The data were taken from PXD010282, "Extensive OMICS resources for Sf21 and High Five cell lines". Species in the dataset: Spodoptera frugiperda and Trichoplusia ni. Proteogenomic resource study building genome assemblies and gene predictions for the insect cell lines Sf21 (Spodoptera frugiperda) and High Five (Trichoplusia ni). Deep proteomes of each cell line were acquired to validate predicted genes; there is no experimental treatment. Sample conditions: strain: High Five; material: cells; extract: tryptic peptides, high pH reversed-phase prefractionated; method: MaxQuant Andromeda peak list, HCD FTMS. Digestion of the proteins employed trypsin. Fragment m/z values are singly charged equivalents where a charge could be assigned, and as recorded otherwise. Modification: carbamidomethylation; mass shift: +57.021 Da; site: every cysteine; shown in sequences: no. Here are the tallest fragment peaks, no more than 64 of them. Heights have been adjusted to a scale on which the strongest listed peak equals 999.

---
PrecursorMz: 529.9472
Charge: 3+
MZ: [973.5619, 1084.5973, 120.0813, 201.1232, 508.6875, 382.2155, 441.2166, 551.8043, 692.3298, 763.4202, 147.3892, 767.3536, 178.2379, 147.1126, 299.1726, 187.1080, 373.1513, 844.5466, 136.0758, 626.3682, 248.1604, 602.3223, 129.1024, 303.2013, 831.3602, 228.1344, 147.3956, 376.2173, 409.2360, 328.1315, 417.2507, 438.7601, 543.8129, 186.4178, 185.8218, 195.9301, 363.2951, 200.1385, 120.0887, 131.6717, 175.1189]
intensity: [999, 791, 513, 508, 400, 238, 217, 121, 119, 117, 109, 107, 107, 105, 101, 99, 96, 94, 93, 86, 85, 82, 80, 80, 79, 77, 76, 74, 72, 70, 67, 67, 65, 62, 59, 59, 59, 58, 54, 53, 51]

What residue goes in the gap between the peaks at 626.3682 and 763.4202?
That is a gap of 137.0520, so it matches histidine (H) (residue mass 137.0589).

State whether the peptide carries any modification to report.
Yep: cyclisation to pyroglutamate on the N-terminus.

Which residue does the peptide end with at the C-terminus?
Lysine (K)

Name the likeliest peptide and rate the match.
[-17.0265]-QNFLEPLHHLQTK [firm, 99%]

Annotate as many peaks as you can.
m/z 120.08: immonium F
m/z 129.10: y1-H2O
m/z 147.11: y1
m/z 248.16: y2
m/z 373.15: b3
m/z 376.22: y3
m/z 382.22: y6 2+
m/z 438.76: y7 2+
m/z 551.80: y9 2+
m/z 626.37: y5
m/z 763.42: y6
m/z 973.56: y8
m/z 1084.60: y9-H2O

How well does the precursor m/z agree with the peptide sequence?
Against the calculated m/z of 529.9475, the error is -0.5 ppm.